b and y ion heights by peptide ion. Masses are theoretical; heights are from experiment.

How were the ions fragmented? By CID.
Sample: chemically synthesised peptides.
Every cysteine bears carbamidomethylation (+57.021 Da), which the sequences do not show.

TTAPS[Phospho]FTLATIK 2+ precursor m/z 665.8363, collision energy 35
203.1026 / 3 (b2)
260.1969 / 5 (y2)
274.1397 / 2 (b3)
361.2445 / 4 (y3)
432.2816 / 8 (y4)
480.7437 / 11 (y8++)
529.2701 / 100 (y9++)
538.1909 / 3 (b5)
545.3657 / 5 (y5)
564.7886 / 59 (y10++)
615.3125 / 3 (y11++)
646.4134 / 9 (y6)
793.4818 / 3 (y7)
899.3911 / 2 (b8)
960.4802 / 8 (y8)
1057.5330 / 33 (y9)
1071.4758 / 2 (b10)
1128.5701 / 6 (y10)
1184.5599 / 2 (b11)

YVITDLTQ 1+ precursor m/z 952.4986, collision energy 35
361.2082 / 2 (y3)
376.2231 / 9 (b3)
476.2351 / 7 (y4)
477.2708 / 11 (b4)
577.2828 / 31 (y5)
592.2977 / 66 (b5)
690.3668 / 31 (y6)
705.3818 / 98 (b6)
789.4352 / 2 (y7)
806.4294 / 100 (b7)

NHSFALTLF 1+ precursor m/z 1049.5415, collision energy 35
339.1411 / 1 (b3)
486.2096 / 3 (b4)
557.2466 / 13 (b5)
670.3307 / 34 (b6)
711.4076 / 2 (y6)
771.3784 / 37 (b7)
798.4396 / 1 (y7)
884.4625 / 100 (b8)
935.4985 / 3 (y8)

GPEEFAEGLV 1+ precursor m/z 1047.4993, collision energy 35
413.1667 / 1 (b4)
560.2351 / 3 (b5)
631.2722 / 5 (b6)
635.3399 / 2 (y6)
760.3148 / 16 (b7)
764.3825 / 2 (y7)
817.3363 / 12 (b8)
930.4203 / 100 (b9)

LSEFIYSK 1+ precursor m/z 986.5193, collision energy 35
330.1660 / 8 (b3)
397.2082 / 94 (y3)
477.2344 / 41 (b4)
510.2922 / 57 (y4)
590.3184 / 13 (b5)
657.3607 / 100 (y5)
753.3818 / 29 (b6)
786.4033 / 35 (y6)
840.4138 / 28 (b7)
873.4352 / 21 (y7)

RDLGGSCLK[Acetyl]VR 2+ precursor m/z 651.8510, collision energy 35
272.1353 / 34 (b2)
274.1874 / 4 (y2)
359.2074 / 3 (y5++)
373.6661 / 1 (b7++)
385.2194 / 7 (b3)
402.7234 / 2 (y6++)
431.2342 / 28 (y7++)
442.2408 / 3 (b4)
444.2929 / 12 (y3)
459.7449 / 2 (y8++)
499.2623 / 11 (b5)
515.2609 / 9 (b9++)
557.3770 / 13 (y4)
564.7952 / 3 (b10++)
573.8004 / 3 (y10++)
586.2944 / 12 (b6)
717.4076 / 9 (y5)
746.3250 / 15 (b7)
804.4396 / 11 (y6)
859.4091 / 36 (b8)
861.4611 / 15 (y7)
918.4825 / 35 (y8)
1029.5146 / 52 (b9)
1031.5667 / 100 (y9)
1128.5830 / 69 (b10)
1146.5936 / 44 (y10)

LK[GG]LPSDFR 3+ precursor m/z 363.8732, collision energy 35
161.5973 / 7 (y2++)
175.1190 / 2 (y1)
178.6183 / 2 (b2++)
219.1108 / 6 (y3++)
235.1603 / 20 (b3++)
283.6867 / 20 (b4++)
311.1532 / 100 (y5++)
322.1874 / 41 (y2)
327.2027 / 27 (b5++)
356.2292 / 47 (b2)
384.7162 / 17 (b6++)
437.2143 / 43 (y3)
469.3133 / 63 (b3)
488.7642 / 21 (y7++)
524.2463 / 24 (y4)
621.2991 / 20 (y5)
653.3981 / 4 (b5)

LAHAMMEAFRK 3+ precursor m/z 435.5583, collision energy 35
185.1284 / 9 (b2)
225.6448 / 1 (y3++)
261.1634 / 25 (y4++)
303.2139 / 1 (y2)
322.1874 / 9 (b3)
325.6847 / 1 (y5++)
391.2049 / 4 (y6++)
392.6777 / 3 (b7++)
393.2245 / 4 (b4)
428.1962 / 1 (b8++)
450.2823 / 10 (y3)
456.7251 / 3 (y7++)
492.2437 / 22 (y8++)
501.7304 / 1 (b9++)
521.3195 / 14 (y4)
524.2650 / 4 (b5)
560.7731 / 100 (y9++)
579.7810 / 6 (b10++)
596.2917 / 30 (y10++)
650.3621 / 6 (y5)
655.3054 / 4 (b6)
781.4025 / 1 (y6)
784.3480 / 7 (b7)

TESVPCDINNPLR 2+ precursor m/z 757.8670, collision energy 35
231.0975 / 3 (b2)
318.1296 / 3 (b3)
385.2558 / 4 (y3)
417.1980 / 5 (b4)
499.2987 / 3 (y4)
549.7717 / 42 (y9++)
599.3058 / 5 (y10++)
613.3416 / 4 (y5)
642.8219 / 5 (y11++)
726.4257 / 3 (y6)
841.4526 / 3 (y7)
1001.4833 / 2 (y8)
1098.5360 / 100 (y9)
1130.4783 / 3 (b10)
1197.6045 / 2 (y10)
1284.6365 / 4 (y11)